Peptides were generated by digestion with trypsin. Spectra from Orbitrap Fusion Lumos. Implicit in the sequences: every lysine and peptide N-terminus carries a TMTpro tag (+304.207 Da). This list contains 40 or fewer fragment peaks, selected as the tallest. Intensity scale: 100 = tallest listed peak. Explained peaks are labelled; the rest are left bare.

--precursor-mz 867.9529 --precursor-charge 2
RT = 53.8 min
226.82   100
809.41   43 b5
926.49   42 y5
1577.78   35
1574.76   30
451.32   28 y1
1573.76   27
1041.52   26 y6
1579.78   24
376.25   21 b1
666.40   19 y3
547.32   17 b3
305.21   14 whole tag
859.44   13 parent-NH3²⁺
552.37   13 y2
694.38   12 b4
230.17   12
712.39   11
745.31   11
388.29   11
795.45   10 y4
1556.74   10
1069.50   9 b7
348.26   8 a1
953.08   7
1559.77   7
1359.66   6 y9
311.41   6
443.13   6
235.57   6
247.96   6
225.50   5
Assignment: AGNFN(deam)MENTK
Match probability: 99%
Could also be: none
Error: +0.5 ppm | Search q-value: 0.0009 | Protein: Protein translocase subunit SecD (secD, Q6MKZ2) | Position in protein: 226-235 | Organism: Bdellovibrio bacteriovorus | Neutral mass: 1733.891 Da | Stretches of unproven order: G2-N3